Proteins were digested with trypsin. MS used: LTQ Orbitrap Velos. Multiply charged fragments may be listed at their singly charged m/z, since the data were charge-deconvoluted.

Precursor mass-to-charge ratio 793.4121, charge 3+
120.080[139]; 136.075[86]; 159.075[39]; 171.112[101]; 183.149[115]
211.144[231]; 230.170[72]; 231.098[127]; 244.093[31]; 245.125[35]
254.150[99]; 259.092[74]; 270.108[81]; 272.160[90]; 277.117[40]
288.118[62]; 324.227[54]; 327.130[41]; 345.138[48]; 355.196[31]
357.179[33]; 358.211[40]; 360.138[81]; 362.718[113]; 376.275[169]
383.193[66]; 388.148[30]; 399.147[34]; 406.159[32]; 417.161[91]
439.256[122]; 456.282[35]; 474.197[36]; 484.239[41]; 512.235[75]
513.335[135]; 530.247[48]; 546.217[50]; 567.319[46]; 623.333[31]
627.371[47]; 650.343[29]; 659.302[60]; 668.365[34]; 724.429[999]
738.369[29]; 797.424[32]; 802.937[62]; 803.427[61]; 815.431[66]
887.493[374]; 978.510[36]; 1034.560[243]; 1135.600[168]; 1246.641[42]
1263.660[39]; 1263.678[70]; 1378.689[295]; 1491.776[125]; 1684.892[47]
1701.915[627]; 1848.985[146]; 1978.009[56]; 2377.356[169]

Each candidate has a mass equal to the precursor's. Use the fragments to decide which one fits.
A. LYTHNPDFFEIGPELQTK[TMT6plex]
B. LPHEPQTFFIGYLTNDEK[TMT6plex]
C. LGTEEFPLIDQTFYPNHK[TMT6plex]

The answer is C.

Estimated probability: 0.99
Ions assigned: immonium F (120.080), immonium Y (136.075), internal GT (159.075), b2 (171.112), internal PL-CO (183.149), internal PL (211.144), intact tag (230.170), internal TE (231.098), internal DQ (244.093), internal FP (245.125), b3-H2O (254.150), internal EE (259.092), internal GTE-H2O (270.108), b3 (272.160), internal EF (277.117), internal GTE (288.118), internal PLI (324.227), internal DQT-H2O (327.130), internal DQT (345.138), internal IDQ (357.179), internal FPL (358.211), internal TEE (360.138), y4^2 (362.718), y1 (376.275), b4-H2O (383.193), internal EEF-H2O (388.148), internal EEF (406.159), internal GTEE (417.161), internal PLID (439.256), b5-H2O (512.235), y2 (513.335), b5 (530.247), y8-H2O^2 (623.333), y3 (627.371), b6-H2O (659.302), internal PLIDQT (668.365), y4 (724.429), y11^2 (802.937), y5 (887.493), y6 (1034.560), y7 (1135.600), y8-NH3 (1246.641), y8 (1263.660), y9 (1378.689), y10 (1491.776), y12-NH3 (1684.892), y12 (1701.915), y13 (1848.985), y14 (1978.009)